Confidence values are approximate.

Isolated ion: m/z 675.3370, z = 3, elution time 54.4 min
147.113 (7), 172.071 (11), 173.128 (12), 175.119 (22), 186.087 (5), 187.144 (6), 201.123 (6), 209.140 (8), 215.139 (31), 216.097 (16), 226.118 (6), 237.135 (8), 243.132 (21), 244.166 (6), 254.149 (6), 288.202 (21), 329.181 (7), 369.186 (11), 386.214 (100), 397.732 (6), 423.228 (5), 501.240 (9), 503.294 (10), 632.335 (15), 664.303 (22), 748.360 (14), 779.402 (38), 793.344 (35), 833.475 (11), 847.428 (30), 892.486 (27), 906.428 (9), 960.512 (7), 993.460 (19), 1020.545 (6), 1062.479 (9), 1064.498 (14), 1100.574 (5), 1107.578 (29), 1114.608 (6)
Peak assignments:
y1+ +R	175.12
y3+ +PN	386.21
y4+ +D	501.24
y5+ +Y	664.30
y6+ +E	793.34
y7+ +I	906.43
y8+ +S	993.46
y9+ +A	1064.50
b7+	748.36
b8+ +V	847.43
b9+ +I	960.51
y3-NH3+	369.19
b2-NH3+	226.12
b11-H2O+	1100.57
int SI-CO	173.13
int SI	201.12
int IE-CO	215.14
int IE	243.13
Peptide candidates: {"NKYGVEGVIASIEYDPNR": "fairly high, 90%"}
Formula: C89H138N24O30
Mass error: -5.9 ppm
Intensity explained: 59%
Bonds covered: 10 of 17
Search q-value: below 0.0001
Organism: Phaeodactylum tricornutum

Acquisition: Sample organism: Phaeodactylum tricornutum. Sample details: material: cells. Protein digestion was performed with trypsin. Tandem mass spectra were obtained on Q Exactive Plus.